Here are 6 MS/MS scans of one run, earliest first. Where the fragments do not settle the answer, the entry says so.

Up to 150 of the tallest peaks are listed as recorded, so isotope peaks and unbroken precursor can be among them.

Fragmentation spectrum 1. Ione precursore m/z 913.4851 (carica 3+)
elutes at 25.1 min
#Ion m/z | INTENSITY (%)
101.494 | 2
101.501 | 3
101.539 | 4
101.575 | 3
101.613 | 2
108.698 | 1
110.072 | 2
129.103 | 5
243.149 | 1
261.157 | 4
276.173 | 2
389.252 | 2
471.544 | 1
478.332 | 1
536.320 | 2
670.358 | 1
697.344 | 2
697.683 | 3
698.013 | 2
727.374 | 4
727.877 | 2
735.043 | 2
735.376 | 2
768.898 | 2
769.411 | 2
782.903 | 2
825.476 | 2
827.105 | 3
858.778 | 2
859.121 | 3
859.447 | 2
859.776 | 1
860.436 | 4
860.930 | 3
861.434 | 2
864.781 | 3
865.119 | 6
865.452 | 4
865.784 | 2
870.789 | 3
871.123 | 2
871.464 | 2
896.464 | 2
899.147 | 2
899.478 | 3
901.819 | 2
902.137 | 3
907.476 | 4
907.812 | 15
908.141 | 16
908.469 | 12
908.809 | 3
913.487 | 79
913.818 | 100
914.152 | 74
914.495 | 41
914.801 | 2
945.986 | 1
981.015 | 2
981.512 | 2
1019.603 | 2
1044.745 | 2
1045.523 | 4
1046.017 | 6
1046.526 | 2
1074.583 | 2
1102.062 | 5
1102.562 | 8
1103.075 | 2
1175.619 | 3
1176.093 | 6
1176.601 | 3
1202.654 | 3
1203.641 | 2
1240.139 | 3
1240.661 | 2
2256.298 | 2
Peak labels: 261.16 y2 +NK, 389.25 y3 +K, 536.32 y4 +F, 1019.60 y9, 768.90 y13^2+, 860.44 b8, 1074.58 b10 +TL, 1202.65 b11 +Q, 670.36 b12^2+ +H, 727.37 b13^2+ +N, 981.02 b18^2+, 1045.52 b19^2+ +E, 1102.06 b20^2+ +L, 129.10 y1-18, 907.48 p-18^3+, 907.81 p-17^3+, 913.49 p^3+, 110.07 imm(H), 727.88 b13^2+ iso1, 861.43 b8 iso1, 908.14 p-17^3+ iso1, 908.47 p-17^3+ iso2, 908.81 p-17^3+ iso3, 913.82 p^3+ iso1, 914.15 p^3+ iso2, 981.51 b18^2+ iso1, 1046.02 b19^2+ iso1, 1046.53 b19^2+ iso2, 1102.56 b20^2+ iso1
Candidate peptides: {"SR(me)E(me)TVSTATLQHNHEGLAELFKNK": 0.35}

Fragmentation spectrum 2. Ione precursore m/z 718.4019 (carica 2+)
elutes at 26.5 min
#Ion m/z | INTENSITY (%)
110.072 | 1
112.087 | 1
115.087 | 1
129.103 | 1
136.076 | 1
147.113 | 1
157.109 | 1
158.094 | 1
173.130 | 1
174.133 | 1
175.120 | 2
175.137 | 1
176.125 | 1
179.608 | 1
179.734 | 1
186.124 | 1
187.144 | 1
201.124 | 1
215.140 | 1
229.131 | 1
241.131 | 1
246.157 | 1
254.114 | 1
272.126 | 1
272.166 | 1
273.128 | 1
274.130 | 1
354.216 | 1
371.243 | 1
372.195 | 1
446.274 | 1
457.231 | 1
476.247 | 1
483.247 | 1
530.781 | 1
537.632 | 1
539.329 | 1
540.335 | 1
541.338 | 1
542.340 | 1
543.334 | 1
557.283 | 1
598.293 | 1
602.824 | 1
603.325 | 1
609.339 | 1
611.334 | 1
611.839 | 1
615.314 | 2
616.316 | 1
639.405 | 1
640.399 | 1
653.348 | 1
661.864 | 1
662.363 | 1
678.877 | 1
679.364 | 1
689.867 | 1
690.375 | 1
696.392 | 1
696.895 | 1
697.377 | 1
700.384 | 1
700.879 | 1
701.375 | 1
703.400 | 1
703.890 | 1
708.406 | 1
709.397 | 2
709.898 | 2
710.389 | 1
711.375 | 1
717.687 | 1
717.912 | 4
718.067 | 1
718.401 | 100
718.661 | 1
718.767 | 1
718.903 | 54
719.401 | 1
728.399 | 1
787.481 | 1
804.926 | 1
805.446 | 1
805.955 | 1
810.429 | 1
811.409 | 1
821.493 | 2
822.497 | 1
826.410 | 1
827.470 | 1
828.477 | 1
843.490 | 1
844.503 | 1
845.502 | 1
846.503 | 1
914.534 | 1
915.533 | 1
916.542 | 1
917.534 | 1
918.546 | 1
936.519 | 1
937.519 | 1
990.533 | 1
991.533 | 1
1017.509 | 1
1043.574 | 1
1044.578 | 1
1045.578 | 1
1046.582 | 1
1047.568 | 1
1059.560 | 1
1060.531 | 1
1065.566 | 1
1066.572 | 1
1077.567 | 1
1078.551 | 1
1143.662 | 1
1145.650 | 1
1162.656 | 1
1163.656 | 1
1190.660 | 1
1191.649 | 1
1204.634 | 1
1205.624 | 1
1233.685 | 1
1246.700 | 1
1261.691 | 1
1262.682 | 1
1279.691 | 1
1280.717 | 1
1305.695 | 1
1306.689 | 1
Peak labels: 175.12 y1 +R, 246.16 y2 +A, 446.27 y4 +SI, 609.34 y5 +Y, 708.41 y6 +V, 821.49 y7 +L, 936.52 y8 +D, 1065.57 y9 +E, 611.33 y10^2+ +R, 661.86 y11^2+ +T, 215.14 b2 +IT, 371.24 b3 +R, 615.31 b5 +ED, 728.40 b6 +L, 827.47 b7 +V, 990.53 b8 +Y, 1077.57 b9 +S, 1190.66 b10 +I, 1261.69 b11 +A, 157.11 y1-18, 158.09 y1-17, 229.13 y2-17, 1047.57 y9-18, 1204.63 y10-17, 602.82 y10-17^2+, 1305.70 y11-17, 653.35 y11-17^2+, 354.22 b3-17, 598.29 b5-17, 710.39 b6-18, 711.38 b6-17, 810.43 b7-17, 1059.56 b9-18, 1060.53 b9-17, 530.78 b9-17^2+, 187.14 a2, 1162.66 a10, 1233.69 a11, 709.40 p-18^2+, 718.40 p^2+, 173.13 SI-28 internal, 201.12 SI internal, 457.23 EDLV internal, 112.09 imm(R-17), 136.08 imm(Y), 176.13 y1 iso1, 611.84 y10^2+ iso1, 616.32 b5 iso1, 662.36 y11^2+ iso1, 709.90 p-18^2+ iso1, 718.90 p^2+ iso1, 719.40 p^2+ iso2, 822.50 y7 iso1, 828.48 b7 iso1, 937.52 y8 iso1, 991.53 b8 iso1, 1066.57 y9 iso1, 1163.66 a10 iso1, 1306.69 y11-17 iso1
Candidate peptides: {"ITREDLVYSIAR": 0.99}

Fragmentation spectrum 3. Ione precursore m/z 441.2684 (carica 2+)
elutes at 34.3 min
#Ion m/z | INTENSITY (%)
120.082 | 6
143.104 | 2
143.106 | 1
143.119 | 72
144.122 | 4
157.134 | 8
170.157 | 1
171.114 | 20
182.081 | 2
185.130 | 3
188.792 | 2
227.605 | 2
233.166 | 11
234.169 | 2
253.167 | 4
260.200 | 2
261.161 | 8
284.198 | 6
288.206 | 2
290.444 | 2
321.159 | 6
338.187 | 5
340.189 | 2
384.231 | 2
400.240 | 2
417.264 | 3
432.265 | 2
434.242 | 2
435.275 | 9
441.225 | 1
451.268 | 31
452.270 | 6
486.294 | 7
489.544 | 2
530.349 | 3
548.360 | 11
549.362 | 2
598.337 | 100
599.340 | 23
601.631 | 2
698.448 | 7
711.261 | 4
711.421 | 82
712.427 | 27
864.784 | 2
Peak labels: 182.08 y1 +Y, 338.19 y2 +R, 451.27 y3 +I, 598.34 y4 +F, 711.42 y5 +I, 171.11 b2 +GI, 284.20 b3 +I, 321.16 y2-17, 434.24 y3-17, 143.12 a2, 432.27 p-18^2+, 233.17 IF-28 internal, 261.16 IF internal, 417.26 FIR internal, 530.35 IFIR internal, 120.08 imm(F), 144.12 a2 iso1, 234.17 IF-28 internal iso1, 452.27 y3 iso1, 599.34 y4 iso1, 712.43 y5 iso1
Candidate peptides: {"GIIFIRY": 0.99}

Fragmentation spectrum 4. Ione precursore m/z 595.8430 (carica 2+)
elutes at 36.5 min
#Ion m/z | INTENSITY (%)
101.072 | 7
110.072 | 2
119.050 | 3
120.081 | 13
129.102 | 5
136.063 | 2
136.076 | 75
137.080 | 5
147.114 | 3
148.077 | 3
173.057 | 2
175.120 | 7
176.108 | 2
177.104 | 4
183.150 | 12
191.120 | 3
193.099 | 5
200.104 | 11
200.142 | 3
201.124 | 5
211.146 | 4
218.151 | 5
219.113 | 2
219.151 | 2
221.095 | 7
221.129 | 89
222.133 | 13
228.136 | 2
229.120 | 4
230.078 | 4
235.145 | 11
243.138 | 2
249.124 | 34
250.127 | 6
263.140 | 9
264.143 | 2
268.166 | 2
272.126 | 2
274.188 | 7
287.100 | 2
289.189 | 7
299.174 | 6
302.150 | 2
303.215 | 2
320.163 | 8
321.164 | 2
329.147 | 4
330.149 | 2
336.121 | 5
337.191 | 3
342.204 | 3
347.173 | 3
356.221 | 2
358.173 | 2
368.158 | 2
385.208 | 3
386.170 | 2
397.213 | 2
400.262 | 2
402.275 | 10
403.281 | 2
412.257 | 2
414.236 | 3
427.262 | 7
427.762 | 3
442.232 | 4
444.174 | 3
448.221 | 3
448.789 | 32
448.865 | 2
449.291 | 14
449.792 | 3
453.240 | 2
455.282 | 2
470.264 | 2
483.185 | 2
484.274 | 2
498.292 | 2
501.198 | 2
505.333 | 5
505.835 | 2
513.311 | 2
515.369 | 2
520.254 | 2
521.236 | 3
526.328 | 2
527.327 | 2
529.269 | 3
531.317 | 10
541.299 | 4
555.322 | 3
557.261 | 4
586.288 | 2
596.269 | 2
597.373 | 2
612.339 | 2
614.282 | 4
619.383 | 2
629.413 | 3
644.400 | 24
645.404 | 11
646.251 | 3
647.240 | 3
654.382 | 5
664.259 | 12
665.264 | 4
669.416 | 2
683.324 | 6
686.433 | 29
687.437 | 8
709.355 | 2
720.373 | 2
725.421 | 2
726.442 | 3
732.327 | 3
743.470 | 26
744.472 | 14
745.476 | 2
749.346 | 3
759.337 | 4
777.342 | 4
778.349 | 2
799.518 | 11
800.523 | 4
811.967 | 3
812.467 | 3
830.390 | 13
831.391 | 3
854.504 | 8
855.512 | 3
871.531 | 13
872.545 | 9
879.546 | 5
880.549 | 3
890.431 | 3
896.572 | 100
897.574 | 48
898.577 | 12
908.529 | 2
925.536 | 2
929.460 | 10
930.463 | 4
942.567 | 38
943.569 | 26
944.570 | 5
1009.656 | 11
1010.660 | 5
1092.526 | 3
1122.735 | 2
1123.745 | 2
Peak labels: 147.11 y1 +K, 218.15 y2 +A, 289.19 y3 +A, 402.28 y4 +L, 531.32 y5 +E, 644.40 y6 +I, 743.47 y7 +V, 871.53 y8 +Q, 942.57 y9 +A, 249.12 b2 +TF, 320.16 b3 +A, 448.22 b4 +Q, 129.10 y1-18, 200.14 y2-18, 201.12 y2-17, 513.31 y5-18, 726.44 y7-17, 854.50 y8-17, 427.26 y8-18^2+, 925.54 y9-17, 302.15 b3-18, 221.13 a2, 299.17 AQV internal, 342.20 VIE internal, 347.17 FAQ internal, 356.22 IEL internal, 385.21 ELAA internal, 412.26 AQVI internal, 470.26 QVIE internal, 101.07 imm(Q), 120.08 imm(F), 222.13 a2 iso1, 250.13 b2 iso1, 321.16 b3 iso1, 403.28 y4 iso1, 427.76 y8-18^2+ iso1, 645.40 y6 iso1, 744.47 y7 iso1, 745.48 y7 iso2, 855.51 y8-17 iso1, 943.57 y9 iso1, 944.57 y9 iso2
Candidate peptides: {"TFAQVIELAAK": 0.99}

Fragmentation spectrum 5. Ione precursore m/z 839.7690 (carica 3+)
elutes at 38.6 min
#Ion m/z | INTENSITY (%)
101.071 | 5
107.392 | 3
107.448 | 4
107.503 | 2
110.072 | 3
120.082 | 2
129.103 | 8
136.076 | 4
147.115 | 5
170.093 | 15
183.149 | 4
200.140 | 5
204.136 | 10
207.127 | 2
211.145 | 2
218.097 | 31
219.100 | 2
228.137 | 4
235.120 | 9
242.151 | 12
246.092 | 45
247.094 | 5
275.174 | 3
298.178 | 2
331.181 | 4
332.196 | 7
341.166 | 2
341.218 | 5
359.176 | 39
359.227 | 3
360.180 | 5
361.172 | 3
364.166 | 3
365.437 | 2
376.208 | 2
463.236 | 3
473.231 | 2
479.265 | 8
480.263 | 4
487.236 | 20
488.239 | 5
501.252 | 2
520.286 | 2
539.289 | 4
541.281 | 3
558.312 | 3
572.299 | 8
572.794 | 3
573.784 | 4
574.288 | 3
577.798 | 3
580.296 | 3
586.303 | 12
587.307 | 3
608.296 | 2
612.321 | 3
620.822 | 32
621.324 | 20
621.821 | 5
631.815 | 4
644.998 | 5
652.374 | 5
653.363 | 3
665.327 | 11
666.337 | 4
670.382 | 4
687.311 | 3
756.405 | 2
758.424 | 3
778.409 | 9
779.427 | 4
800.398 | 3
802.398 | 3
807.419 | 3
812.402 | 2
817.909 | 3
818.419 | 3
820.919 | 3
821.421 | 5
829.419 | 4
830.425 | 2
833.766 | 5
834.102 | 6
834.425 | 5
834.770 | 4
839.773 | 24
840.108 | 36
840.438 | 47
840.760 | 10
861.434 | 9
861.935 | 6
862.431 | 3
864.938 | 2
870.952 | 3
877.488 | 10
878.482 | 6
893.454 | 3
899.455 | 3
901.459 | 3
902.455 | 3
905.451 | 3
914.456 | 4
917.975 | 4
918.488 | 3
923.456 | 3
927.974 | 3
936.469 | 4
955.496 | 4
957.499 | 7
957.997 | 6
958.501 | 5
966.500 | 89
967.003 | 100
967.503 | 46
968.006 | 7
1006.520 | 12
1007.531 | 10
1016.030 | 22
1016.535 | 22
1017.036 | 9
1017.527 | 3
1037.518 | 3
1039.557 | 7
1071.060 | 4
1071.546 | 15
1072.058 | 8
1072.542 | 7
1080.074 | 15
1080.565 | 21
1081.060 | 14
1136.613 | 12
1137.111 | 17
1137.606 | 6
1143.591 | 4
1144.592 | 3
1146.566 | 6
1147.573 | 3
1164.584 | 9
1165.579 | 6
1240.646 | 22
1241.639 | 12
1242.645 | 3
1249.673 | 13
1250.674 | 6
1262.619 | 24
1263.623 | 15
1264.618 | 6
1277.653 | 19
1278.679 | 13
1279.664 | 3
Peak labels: -
Candidate peptides: unknown

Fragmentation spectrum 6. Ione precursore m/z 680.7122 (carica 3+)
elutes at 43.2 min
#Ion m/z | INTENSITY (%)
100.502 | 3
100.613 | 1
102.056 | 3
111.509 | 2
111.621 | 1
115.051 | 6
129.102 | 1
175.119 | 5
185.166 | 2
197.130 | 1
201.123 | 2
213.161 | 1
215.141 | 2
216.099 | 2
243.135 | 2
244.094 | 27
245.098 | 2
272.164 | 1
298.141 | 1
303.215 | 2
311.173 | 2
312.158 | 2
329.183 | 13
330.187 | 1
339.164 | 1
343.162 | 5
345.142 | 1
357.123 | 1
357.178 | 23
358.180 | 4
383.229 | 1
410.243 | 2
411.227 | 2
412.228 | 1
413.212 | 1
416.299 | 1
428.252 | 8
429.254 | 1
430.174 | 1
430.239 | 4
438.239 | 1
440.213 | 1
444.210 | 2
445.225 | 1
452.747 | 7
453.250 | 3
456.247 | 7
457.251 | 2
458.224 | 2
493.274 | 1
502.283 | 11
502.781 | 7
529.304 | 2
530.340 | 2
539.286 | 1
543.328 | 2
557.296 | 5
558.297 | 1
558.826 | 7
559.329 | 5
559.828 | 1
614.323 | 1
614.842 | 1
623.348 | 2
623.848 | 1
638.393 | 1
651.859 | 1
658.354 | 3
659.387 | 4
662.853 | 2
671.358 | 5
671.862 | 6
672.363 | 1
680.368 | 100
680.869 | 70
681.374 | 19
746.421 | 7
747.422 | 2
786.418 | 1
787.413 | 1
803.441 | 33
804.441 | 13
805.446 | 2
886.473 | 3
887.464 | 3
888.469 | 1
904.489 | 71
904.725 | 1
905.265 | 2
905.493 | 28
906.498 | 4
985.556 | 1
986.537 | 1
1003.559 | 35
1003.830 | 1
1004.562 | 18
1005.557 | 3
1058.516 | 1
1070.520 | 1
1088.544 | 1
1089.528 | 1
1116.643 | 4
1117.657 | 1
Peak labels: 175.12 y1 +R, 430.24 y4 +PTG, 543.33 y5 +L, 272.16 y5^2+, 658.35 y6 +D, 886.47 y8 +DL, 1088.54 y10 +SD, 215.14 b2 +LT, 413.21 y4-17, 1070.52 y10-18, 904.49 y17-17^2+, 197.13 b2-18, 623.35 b6-17, 311.17 SQL-18 internal, 329.18 SQL internal, 638.39 PSQLLV internal, 330.19 SQL internal iso1
Candidate peptides: {"LTPSQLLVVSDDLDLPTGR selected as M+1": 0.55}

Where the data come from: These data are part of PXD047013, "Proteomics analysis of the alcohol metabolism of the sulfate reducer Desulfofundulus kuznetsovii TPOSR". Source organism: Desulfofundulus sp. TPOSR. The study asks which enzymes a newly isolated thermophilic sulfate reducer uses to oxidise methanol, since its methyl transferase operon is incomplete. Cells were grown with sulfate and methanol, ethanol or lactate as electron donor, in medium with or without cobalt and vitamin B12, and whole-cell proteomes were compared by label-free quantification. The sample: strain: TPOSR (DSM 110707); genome: GCF_011393055.1; material: cells; treatment: lactate (20 mM) as electron donor; time: mid-exponential phase. Digestion protease: trypsin. The spectra come from Orbitrap Exploris 480, and fragmentation was by HCD.